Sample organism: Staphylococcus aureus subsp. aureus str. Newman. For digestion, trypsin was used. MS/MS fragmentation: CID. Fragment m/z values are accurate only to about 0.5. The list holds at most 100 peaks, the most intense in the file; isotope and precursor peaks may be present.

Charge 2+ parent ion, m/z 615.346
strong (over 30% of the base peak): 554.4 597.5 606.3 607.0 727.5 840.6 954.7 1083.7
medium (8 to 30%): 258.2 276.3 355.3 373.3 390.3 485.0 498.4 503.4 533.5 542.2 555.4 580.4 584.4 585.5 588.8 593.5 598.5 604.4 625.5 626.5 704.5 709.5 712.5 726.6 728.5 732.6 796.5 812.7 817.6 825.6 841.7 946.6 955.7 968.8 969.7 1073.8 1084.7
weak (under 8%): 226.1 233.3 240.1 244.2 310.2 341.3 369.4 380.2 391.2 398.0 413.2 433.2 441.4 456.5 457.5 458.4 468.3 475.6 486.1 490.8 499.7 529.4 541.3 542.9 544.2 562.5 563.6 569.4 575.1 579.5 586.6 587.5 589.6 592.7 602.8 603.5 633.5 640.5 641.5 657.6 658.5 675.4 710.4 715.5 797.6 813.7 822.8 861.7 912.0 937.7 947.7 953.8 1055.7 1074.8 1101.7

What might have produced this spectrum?
RVIEQTINEK - almost certain

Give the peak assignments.
  606.3 parent-H2O(2+)
  840.6 b7
  954.7 b8
  1083.7 b9
  727.5 b6
  498.4 b4
  390.3 y3
  841.7 b7 iso1
  955.7 b8 iso1
  626.5 b5
  1084.7 b9 iso1
  373.3 y3-NH3
  503.4 y4
  709.5 b6-H2O
  276.3 y2
  604.4 y5
  728.5 b6 iso1
  732.6 y6
  369.4 b3
  715.5 y6-NH3
  341.3 a3
  391.2 y3 iso1
  937.7 b8-NH3

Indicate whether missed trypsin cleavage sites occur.
Missed after R1; count 1.

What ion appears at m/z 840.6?
m/z 840.6 corresponds to b7, i.e. the first 7 residues (RVIEQTI), charge 1+.

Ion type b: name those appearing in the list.
b3, b4, b5, b6, b7, b8 and b9.

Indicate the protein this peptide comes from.
Acetyl-coenzyme A carboxylase carboxyl transferase subunit beta (accD, A6QHN5), residues 234 to 243.